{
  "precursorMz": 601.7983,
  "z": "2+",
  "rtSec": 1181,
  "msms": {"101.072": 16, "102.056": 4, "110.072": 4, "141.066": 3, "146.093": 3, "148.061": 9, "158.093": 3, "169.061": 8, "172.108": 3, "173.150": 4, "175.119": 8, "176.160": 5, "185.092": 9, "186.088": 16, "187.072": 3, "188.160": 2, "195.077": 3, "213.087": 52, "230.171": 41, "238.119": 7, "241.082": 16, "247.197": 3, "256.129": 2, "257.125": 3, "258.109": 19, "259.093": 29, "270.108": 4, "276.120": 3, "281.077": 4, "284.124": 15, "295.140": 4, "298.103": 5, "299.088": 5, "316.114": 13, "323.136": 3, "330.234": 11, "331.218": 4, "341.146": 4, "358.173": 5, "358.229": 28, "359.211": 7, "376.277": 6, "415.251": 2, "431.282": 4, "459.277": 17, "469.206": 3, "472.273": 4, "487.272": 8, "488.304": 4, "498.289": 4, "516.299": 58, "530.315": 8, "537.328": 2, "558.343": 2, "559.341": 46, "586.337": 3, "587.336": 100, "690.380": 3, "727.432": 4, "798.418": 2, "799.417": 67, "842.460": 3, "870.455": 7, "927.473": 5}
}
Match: [+229.1629]-QTGAPDAGQE, 0.99
Modified residues: a TMT 6/10/11-plex tag on the N-terminus | Molecular formula: C46[13C]4H80N13[15N]O20 | Calculated monoisotopic mass: 1201.5778 Da | Explained intensity: 79% | Cleavages seen: 8 of 9 | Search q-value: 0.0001 | Protein: T-complex protein 1 subunit gamma (Cct3, P80318) | Protein positions: 536-545 | Neutral mass: 1201.582 Da
Peak assignments: 587.336 b4, 799.417 b6, 516.299 b3, 213.087 int(PD), 559.341 a4, 230.171 cleaved tag, 259.093 y2-17, 358.229 b1, 258.109 y2-18, 459.277 b2, 186.088 int(GQ), 101.072 Q immonium, 284.124 int(APD), 316.114 y3-17, 330.234 a1, 148.061 y1, 185.092 int(PD-28), 870.455 b7, 927.473 b8, 431.282 a2, 488.304 a3, 102.056 E immonium, 341.146 int(GAPD), 498.289 b3-18, 842.460 a7, 187.072 int(DA), 158.093 int(GQ-28), 469.206 int(PDAGQ), 257.125 int(AGQ), 276.120 y2

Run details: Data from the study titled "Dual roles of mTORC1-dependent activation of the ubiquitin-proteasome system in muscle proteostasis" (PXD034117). The origin of the sample is Mus musculus. Sample conditions: material: skeletal muscle. The sample was digested using trypsin. Instrument for these spectra: Q Exactive HF.